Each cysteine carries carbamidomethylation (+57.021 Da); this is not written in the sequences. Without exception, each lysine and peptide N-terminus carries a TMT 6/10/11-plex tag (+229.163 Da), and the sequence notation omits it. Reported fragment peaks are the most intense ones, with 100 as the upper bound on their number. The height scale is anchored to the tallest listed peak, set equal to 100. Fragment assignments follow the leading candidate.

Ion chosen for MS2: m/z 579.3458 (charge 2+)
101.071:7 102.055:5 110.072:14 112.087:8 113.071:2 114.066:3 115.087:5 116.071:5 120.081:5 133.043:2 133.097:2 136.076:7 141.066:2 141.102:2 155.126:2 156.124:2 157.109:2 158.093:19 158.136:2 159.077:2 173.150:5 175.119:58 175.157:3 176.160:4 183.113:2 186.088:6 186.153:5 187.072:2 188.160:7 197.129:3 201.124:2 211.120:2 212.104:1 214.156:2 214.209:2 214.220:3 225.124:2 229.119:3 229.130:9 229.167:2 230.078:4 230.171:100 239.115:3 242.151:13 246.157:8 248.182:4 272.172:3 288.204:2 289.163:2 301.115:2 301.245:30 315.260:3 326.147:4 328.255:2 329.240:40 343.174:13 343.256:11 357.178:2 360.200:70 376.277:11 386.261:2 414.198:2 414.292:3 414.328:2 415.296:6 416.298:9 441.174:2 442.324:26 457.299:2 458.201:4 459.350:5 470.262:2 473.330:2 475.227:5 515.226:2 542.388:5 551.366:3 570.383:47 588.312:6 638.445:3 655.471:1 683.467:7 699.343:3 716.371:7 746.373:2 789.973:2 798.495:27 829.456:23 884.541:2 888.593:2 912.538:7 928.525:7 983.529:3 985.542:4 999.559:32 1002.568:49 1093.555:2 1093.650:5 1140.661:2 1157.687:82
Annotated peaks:
101.071: imm. Q
112.087: imm. R-17
157.109: y1-18
158.093: y1-17
175.119: y1
186.088: internal NA
201.124: internal ID-28
214.156: internal LQ-28
229.119: internal ID
229.130: y2-17
230.078: internal DN
230.171: tag ion
242.151: internal LQ
246.157: y2
301.115: internal DNA
301.245: a1
329.240: b1
343.174: y3-17
357.178: internal QID
360.200: y3
414.198: internal IDNA
414.328: a2
442.324: b2
458.201: y4-17
470.262: internal LQID
475.227: y4
542.388: a3
570.383: b3
588.312: y5
655.471: a4
683.467: b4
699.343: y6-17
716.371: y6
798.495: b5
829.456: y7
884.541: a6
912.538: b6
1157.687: prec
Putative peptide: VLQIDNAR
Certainty: 99%
Mods: only the fixed ones; Elemental formula: C47[13C]4H89N14[15N]O15; Error: +0.3 ppm; Explained intensity: 69%; Cleavages seen: 7 of 7; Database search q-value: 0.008; Specificity: one end was not made by the enzyme; Order not fixed by the main ion series: none

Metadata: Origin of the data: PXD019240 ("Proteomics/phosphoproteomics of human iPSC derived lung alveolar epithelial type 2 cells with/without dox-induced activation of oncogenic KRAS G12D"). In terms of species, the sample is from Homo sapiens. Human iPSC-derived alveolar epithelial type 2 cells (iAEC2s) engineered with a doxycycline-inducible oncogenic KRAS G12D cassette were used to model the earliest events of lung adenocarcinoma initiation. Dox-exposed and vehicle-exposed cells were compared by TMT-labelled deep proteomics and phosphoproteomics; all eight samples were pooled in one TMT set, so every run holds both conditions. Conditions of this sample: strain: iPSC line with NKX2-1 GFP and SFTPC tdTomato reporters; material: iPSC-derived alveolar epithelial type 2 cells; genotype: doxycycline-inducible KRAS G12D in AAVS1; extract: whole proteome; tmt mix: doxycycline vs vehicle. The protease used was trypsin. The spectra were recorded on Q Exactive HF-X. The software merged each recognised isotope cluster into one peak at charge 1.